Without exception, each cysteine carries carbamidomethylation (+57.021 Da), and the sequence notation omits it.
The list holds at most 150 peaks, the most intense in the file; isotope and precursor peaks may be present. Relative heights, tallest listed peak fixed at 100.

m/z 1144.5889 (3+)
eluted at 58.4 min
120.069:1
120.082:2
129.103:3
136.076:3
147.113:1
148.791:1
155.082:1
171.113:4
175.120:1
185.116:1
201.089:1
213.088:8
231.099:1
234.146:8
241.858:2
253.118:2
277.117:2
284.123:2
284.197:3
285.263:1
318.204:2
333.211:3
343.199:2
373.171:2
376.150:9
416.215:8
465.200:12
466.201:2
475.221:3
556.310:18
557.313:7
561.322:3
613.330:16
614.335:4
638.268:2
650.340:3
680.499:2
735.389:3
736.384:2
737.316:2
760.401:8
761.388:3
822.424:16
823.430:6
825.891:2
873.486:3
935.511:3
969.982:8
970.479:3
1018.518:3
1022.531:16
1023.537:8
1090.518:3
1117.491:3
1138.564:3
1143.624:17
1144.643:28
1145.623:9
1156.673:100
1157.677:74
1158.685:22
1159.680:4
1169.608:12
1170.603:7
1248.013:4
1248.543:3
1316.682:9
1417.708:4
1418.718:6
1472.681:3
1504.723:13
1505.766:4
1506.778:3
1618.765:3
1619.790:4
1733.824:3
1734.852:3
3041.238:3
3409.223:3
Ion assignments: 147.113 [y1 +K]; 234.146 [y2 +S]; 333.211 [y3 +V]; 561.322 [y5 +DL]; 735.389 [y7 +SS]; 822.424 [y8 +S]; 935.511 [y9 +I]; 1022.531 [y10 +S]; 1169.608 [y11 +F]; 1316.682 [y12 +F]; 1417.708 [y13 +T]; 1504.723 [y14 +S]; 1618.765 [y15 +N]; 155.082 [b2 +GP]; 129.103 [y1-H2O]; 650.340 [y12-NH3^2+]; 1138.564 [parent-H2O^3+]; 343.199 [int. AVAT]; 373.171 [int. ATEA]; 120.082 [F immonium]; 136.076 [Y immonium]; 823.430 [y8 13C]; 1023.537 [y10 13C]; 1170.603 [y11 13C]; 1418.718 [y13 13C]
Peptide call: GPPGTGKSYLAKAVATEANNSTFFSISSSDLVSK (0.90)
PTMs: none | Molecular formula: C151H239N39O52 | Theoretical neutral mass: 3430.7256 Da | Precursor error: +5.6 ppm | Backbone bonds with an ion: 14 of 33 | Protein: Vacuolar protein sorting-associated protein 4B (VPS4B, O75351) | Residues: 174-207 | Observed mass: 3430.745 Da

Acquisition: The sample derives from Homo sapiens. Peptide fragmentation: HCD.